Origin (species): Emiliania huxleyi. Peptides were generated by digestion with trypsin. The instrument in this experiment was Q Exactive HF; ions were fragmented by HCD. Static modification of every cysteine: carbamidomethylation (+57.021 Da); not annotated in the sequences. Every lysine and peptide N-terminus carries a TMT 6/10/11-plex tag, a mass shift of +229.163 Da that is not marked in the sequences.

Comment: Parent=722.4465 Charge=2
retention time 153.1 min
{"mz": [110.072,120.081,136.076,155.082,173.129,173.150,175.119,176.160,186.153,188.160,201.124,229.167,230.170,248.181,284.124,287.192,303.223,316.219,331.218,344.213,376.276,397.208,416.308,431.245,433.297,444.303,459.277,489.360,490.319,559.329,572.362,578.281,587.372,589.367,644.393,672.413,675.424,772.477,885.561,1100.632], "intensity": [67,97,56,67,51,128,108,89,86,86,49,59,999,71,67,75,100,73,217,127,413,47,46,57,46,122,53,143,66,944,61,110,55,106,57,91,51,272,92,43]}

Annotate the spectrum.
376.28 y1+, 489.36 y2+, 675.42 y4+, 772.48 y5+, 885.56 y6+, 331.22 b1+, 444.30 b2+, 559.33 b3+, 672.41 b4+, 303.22 a1+, 416.31 a2+, 155.08 internal PG, 284.12 internal PGE, 397.21 internal IPGE, 230.17 intact tag

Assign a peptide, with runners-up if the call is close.
* TLDIPGEIK (high)

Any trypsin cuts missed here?
Missed cleavages: none.

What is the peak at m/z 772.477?
What appears at m/z 772.477 is y5+, namely the last 5 residues (PGEIK), charge 1+.

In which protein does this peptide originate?
Tr-type G domain-containing protein (EHUX00137_LOCUS28554, A0A6V2T6A1), residues 468 to 476 (other genes whose proteins hold it: 2).

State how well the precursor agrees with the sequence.
The m/z should be 722.4448 in theory, so the error is +2.4 ppm.